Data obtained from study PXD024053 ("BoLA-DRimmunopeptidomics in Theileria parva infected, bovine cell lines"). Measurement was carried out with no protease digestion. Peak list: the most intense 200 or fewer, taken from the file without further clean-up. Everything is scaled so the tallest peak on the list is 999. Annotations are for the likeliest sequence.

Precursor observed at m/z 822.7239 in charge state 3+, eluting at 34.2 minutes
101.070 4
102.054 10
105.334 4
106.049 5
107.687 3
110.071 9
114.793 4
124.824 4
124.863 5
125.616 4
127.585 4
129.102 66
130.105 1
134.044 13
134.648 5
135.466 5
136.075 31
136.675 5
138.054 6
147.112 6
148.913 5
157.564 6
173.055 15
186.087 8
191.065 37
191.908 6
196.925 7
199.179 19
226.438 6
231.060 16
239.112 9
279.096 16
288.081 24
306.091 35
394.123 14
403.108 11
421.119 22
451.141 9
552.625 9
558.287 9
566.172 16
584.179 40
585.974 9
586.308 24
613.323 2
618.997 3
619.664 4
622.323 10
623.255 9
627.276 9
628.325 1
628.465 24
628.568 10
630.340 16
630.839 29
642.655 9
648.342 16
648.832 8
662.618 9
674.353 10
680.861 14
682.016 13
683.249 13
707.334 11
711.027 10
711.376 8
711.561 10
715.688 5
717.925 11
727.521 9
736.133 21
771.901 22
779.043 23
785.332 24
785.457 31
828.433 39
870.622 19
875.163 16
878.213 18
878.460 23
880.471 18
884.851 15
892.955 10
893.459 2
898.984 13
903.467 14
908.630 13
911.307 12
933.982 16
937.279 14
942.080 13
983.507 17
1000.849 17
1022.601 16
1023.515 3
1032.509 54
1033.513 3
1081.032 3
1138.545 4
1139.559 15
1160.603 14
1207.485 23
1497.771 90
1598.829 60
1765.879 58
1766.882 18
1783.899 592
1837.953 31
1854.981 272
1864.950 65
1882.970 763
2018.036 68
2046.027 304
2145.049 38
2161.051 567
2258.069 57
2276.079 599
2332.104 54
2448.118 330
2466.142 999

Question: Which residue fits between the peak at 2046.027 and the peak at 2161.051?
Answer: The separation is 115.024, consistent with aspartate (D) at residue mass 115.027.

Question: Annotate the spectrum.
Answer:
101.070 → imm(Q)
102.054 → imm(E)
110.071 → imm(H)
134.044 → y1
136.075 → imm(Y)
173.055 → y2-H2O
186.087 → int GQ
191.065 → y2
231.060 → int DD
239.112 → int TH
279.096 → int YD
288.081 → y3-H2O
306.091 → y3
394.123 → int YDD
403.108 → y4-H2O
421.119 → y4
451.141 → int YDDG
566.172 → y5-H2O
584.179 → y5
630.340 → b12^2
648.342 → b6
680.861 → b13^2
683.249 → y6
828.433 → b16^2
903.467 → b9
1023.515 → b19^2
1032.509 → b10
1033.513 → b10 isotope
1081.032 → b20^2
1138.545 → b21^2
1160.603 → b11
1207.485 → y11
1497.771 → b14
1598.829 → b15
1765.879 → b17-H2O
1766.882 → b17-H2O isotope
1783.899 → b17
1854.981 → a18
1864.950 → b18-H2O
1882.970 → b18
2018.036 → a19
2046.027 → b19
2161.051 → b20
2258.069 → b21-H2O
2276.079 → b21
2466.142 → precursor

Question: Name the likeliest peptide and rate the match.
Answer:
  FGVRTSPTGEKVTHTGQVYDDGD - 99%

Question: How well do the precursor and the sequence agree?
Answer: The error is +1.6 ppm relative to the theoretical m/z of 822.7226.